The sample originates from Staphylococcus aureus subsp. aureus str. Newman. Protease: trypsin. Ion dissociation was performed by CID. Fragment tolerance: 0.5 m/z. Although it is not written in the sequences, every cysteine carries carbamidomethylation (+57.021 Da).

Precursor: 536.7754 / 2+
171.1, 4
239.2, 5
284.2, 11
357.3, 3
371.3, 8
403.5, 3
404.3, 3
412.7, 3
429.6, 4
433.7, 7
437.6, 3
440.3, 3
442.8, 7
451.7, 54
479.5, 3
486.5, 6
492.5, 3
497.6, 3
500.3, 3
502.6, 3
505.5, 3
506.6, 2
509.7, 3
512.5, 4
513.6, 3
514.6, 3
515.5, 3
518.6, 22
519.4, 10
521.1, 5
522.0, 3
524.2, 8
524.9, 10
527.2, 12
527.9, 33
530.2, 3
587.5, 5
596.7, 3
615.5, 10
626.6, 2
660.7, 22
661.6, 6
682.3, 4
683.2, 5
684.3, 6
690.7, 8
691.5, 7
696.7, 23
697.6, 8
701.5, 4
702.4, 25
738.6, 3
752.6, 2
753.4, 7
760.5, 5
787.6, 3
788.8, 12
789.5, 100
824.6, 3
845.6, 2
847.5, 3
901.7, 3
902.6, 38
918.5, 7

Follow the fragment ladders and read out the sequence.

The precursor at m/z 536.7754, charge 2+, has a neutral mass of 1071.536 Da.

The y ladder begins at 19.018 (water plus a proton) and is read from the C-terminus:
y? 357.3: +338.3 = a gap, left open
y? 615.5: +258.2 = tentatively E + E
y? 702.4: +86.9 = S
y? 789.5: +87.1 = S
y? 902.6: +113.1 = L/I
Difference between MH+ and the last y ion: 169.9 = tentatively A + V, or G + L/I, order unknown

Take a proton (1.007) as the start and read the b series from the N-terminus:
b2 171.1: +170.1 = tentatively A + V, or G + L/I, order unknown
b3 284.2: +113.1 = L/I
b4 371.3: +87.1 = S
b6 587.5: +216.2 = tentatively D + T, or E + S, order unknown
b8 847.5: +260.0 = tentatively E + M, or F + L/I, or L/I + M(+15.99), or P + Y, order unknown
b9 918.5: +71.0 = A
MH+ less water exceeds the last b ion by 136.0, corresponding to a gap, left open

Across the two ladders, b 587.5 to the complement of y 615.5: 129.4 = E
Across the two ladders, b 587.5 to the complement of y 357.3: 128.8 = E
Across the two ladders, b 847.5 to the complement of y 357.3: 131.2 = M

Result: (170.1 Da)LSSEEMA(136.0 Da), incomplete where a mass is shown. L stands for leucine or isoleucine, which have the same mass.

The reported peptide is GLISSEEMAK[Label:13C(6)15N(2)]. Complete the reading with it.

GL weighs 170.106, for the gap of 170.1.
K[Label:13C(6)15N(2)] weighs 136.109, for the gap of 136.0.
Calculated mass 1071.536 Da; observed 1071.536 Da.

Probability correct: 99%
Peak identities: b2+ = 171.1, b3+ = 284.2, y3+ = 357.3, b4+ = 371.3, y8++ = 451.7, prec-H2O++ = 527.9, b6+ = 587.5, y5+ = 615.5, y6-H2O+ = 684.3, y6+ = 702.4, y7+ = 789.5, b8+ = 847.5, y8+ = 902.6, b9+ = 918.5